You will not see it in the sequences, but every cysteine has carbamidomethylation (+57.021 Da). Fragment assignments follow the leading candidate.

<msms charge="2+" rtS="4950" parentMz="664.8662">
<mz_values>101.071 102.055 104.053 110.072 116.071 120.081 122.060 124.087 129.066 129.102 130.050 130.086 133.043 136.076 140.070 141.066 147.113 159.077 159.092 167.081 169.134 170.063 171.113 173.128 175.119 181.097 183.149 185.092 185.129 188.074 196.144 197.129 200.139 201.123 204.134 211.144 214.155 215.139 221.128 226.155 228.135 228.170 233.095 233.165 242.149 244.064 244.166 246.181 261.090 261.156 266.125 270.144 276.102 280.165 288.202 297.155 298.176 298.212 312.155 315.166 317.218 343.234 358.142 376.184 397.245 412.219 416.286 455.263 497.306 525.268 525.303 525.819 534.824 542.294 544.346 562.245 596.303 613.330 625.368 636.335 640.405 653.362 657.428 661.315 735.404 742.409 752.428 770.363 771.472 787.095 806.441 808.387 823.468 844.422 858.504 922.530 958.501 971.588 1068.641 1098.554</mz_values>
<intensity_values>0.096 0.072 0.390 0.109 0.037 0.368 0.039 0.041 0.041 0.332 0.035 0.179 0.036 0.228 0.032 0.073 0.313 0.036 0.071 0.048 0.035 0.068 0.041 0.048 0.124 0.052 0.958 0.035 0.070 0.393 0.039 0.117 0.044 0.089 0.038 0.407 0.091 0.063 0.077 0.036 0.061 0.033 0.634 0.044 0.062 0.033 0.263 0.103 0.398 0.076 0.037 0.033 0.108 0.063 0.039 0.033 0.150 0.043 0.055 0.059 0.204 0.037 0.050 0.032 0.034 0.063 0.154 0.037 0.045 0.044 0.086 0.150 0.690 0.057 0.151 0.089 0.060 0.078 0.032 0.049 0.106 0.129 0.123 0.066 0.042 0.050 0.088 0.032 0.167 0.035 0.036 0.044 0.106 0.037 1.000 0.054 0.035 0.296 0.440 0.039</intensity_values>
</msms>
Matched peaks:
m/z 147.113: y1
m/z 246.181: y2
m/z 317.218: y3
m/z 416.286: y4
m/z 544.346: y5
m/z 657.428: y6
m/z 771.472: y7
m/z 858.504: y8
m/z 971.588: y9
m/z 1068.641: y10
m/z 534.824: y10^2+
m/z 261.090: b2
m/z 358.142: b3
m/z 129.102: y1-H2O
m/z 130.086: y1-NH3
m/z 228.170: y2-H2O
m/z 640.405: y6-NH3
m/z 525.819: y10-H2O^2+
m/z 233.095: a2
m/z 171.113: int(VA)
m/z 173.128: int(LS-CO)
m/z 183.149: int(PL-CO)
m/z 200.139: int(NL-CO)
m/z 201.123: int(LS)
m/z 211.144: int(PL)
m/z 214.155: int(LQ-CO)
m/z 228.135: int(NL)
m/z 242.149: int(LQ)
m/z 280.165: int(PLS-H2O)
m/z 297.155: int(LSN-H2O)
m/z 298.176: int(PLS)
m/z 315.166: int(LSN)
m/z 412.219: int(PLSN)
m/z 455.263: int(NLQV)
m/z 525.303: int(PLSNL)
m/z 653.362: int(PLSNLQ)
m/z 101.071: Q immonium
m/z 102.055: E immonium
m/z 104.053: M immonium
Putative peptide: MEPLSNLQVAVK [secure, 99%]
Mods: none | Molecular formula: C58H101N15O18S | Theoretical neutral mass: 1327.7170 Da | Matched intensity: 66% | Backbone bonds with an ion: 10 of 11 | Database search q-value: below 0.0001 | Protein's organism: Dicentrarchus labrax | Measured neutral mass: 1327.718 Da | Order not fixed by the main ion series: M1-E2

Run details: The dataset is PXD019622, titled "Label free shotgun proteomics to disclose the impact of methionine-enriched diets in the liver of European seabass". The biological material was derived from Dicentrarchus labrax. Conditions of this sample: material: liver; time: 85 days of feeding. Protein digestion was performed with trypsin. The data come from Q Exactive.